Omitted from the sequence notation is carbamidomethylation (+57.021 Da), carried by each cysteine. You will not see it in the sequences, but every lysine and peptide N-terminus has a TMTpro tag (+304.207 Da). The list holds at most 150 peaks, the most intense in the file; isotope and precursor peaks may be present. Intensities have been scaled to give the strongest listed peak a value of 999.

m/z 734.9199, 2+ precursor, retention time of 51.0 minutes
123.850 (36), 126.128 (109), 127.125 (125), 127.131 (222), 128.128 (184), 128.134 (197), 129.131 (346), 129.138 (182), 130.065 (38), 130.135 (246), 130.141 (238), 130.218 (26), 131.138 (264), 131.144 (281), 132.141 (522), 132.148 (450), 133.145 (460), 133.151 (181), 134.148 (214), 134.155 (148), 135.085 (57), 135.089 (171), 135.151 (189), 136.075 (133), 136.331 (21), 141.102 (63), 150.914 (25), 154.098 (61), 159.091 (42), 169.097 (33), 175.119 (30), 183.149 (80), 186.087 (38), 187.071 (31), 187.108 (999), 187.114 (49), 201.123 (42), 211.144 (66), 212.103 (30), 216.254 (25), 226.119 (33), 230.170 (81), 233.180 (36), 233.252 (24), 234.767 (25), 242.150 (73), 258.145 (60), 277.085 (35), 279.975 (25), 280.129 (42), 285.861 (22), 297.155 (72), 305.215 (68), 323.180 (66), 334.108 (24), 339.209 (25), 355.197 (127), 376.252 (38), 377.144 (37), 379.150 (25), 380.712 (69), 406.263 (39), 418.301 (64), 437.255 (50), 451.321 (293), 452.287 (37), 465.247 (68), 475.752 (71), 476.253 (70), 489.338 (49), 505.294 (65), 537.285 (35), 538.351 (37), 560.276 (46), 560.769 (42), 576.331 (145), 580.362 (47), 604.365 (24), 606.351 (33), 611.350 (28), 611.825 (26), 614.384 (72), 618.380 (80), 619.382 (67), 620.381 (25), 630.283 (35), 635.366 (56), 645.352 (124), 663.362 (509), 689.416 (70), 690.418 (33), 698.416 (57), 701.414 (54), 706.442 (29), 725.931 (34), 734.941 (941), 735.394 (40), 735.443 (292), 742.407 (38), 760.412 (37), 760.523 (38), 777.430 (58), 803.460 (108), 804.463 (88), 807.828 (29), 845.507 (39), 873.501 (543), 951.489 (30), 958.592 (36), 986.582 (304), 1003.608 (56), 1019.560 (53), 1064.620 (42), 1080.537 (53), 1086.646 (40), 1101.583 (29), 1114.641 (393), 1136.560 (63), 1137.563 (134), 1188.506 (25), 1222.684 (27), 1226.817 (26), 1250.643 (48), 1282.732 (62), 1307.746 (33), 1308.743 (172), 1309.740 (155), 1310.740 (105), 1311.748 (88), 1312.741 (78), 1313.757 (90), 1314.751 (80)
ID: AEASPIIQPAPA (0.99)
PTMs: only the fixed ones; Formula: C60[13C]7H110N14[15N]2O20; Monoisotopic mass: 1467.8258 Da; Precursor mass error: -0.4 ppm; Intensity explained: 59%; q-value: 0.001; Protein: Ubiquitin carboxyl-terminal hydrolase 8 (Usp8, Q80U87); Peptide ends: one end was not made by the enzyme; Residues whose order the peaks leave open: P11-A12
Peak identities:
ion	m/z
reporter	126.13
reporter	127.13
reporter	127.13
reporter	128.13
reporter	128.13
reporter	129.13
reporter	129.14
reporter	130.14
reporter	130.14
reporter	131.14
reporter	131.14
reporter	132.14
reporter	132.15
reporter	133.15
reporter	133.15
reporter	134.15
reporter	134.16
reporter	135.15
y2-H2O	169.10
internal PI-CO	183.15
y2	187.11
internal PI	211.14
internal QP	226.12
internal IQ	242.15
y3	258.15
internal QPA	297.16
cleaved tag	305.22
y4	355.20
b1	376.25
internal PIIQ	452.29
b2	505.29
b3	576.33
a4	635.37
b4-H2O	645.35
b4	663.36
b5-H2O	742.41
b5	760.41
a6	845.51
b6	873.50
a7	958.59
b7	986.58
a8	1086.65
b8	1114.64
b10	1282.73

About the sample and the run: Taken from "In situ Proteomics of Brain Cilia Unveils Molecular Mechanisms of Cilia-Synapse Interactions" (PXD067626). Sampled organism(s): Mus musculus. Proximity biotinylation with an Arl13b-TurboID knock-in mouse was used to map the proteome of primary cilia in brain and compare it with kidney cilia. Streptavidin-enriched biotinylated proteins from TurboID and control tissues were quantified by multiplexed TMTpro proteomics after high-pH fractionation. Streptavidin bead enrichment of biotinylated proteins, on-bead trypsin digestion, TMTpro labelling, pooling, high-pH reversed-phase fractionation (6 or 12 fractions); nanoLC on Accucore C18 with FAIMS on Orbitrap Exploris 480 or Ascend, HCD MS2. Sample conditions: extract: streptavidin-enriched biotinylated proteins; fraction: fraction 3. enzyme=trypsin. Fragmentation type: HCD.